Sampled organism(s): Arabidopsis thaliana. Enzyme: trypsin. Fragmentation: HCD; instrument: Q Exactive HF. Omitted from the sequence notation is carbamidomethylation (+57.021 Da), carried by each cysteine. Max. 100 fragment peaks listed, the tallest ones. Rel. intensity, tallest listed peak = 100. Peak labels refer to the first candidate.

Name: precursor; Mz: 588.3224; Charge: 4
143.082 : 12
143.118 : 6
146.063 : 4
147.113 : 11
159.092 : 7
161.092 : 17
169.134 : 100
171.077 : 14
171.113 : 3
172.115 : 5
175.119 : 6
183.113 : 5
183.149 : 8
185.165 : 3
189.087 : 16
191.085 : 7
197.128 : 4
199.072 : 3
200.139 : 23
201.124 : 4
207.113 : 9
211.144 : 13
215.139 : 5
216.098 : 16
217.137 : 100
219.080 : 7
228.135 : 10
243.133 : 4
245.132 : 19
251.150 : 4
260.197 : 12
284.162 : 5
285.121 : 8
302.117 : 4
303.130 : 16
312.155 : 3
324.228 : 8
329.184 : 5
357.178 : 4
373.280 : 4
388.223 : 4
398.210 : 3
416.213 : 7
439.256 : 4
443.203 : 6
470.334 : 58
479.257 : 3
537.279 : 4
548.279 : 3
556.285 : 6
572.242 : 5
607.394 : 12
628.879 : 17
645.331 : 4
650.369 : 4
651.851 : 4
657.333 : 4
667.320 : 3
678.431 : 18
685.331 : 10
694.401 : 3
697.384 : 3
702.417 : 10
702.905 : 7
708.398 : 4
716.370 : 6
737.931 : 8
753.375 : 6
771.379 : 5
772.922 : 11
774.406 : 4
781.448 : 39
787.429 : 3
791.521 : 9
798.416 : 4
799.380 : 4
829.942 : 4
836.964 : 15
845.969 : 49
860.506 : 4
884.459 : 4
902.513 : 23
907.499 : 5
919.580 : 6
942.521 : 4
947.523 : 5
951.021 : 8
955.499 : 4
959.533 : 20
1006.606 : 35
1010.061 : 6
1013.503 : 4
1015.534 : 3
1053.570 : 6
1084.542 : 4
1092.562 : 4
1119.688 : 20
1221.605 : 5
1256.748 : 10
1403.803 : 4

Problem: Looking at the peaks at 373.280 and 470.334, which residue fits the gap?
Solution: Difference 97.054, in line with proline (P) (residue mass 97.053).

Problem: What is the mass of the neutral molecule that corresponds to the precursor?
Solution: 2349.260 Da, the result of (m/z minus 1.00728) times 4.

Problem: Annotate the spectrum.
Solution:
147.113  y1
260.197  y2
373.280  y3
470.334  y4
607.394  y5
678.431  y6
791.521  y7
919.580  y8
1006.606  y9
1119.688  y10
1256.748  y11
628.879  y11++
702.417  y12++
737.931  y13++
781.448  y14++
845.969  y15++
902.513  y16++
959.533  y17++
1010.061  y18++
1053.570  y19++
245.132  b2
836.964  y15-H2O++
951.021  y17-NH3++
771.379  b7-H2O
217.137  a2
161.092  internal-ST-CO
171.077  internal-ST-H2O
183.113  internal-LS-H2O
183.149  internal-PL-CO
189.087  internal-ST
191.085  internal-MS-CO
200.139  internal-NL-CO
201.124  internal-LS
211.144  internal-PL
215.139  internal-LE-CO
216.098  internal-TN
219.080  internal-MS
228.135  internal-NL
243.133  internal-LE
251.150  internal-HL
285.121  internal-STN-H2O
303.130  internal-STN
324.228  internal-PLL
329.184  internal-TNL
357.178  internal-NLE
416.213  internal-STNL
443.203  internal-SAFH

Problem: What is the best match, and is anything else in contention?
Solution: IMSTNLESAFHLSQIAHPLLK
Confidence in the match: firm, 99%

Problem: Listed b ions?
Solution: b2.

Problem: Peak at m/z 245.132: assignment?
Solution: m/z 245.132 is labelled b2, which refers to the first 2 residues (IM), charge 1+.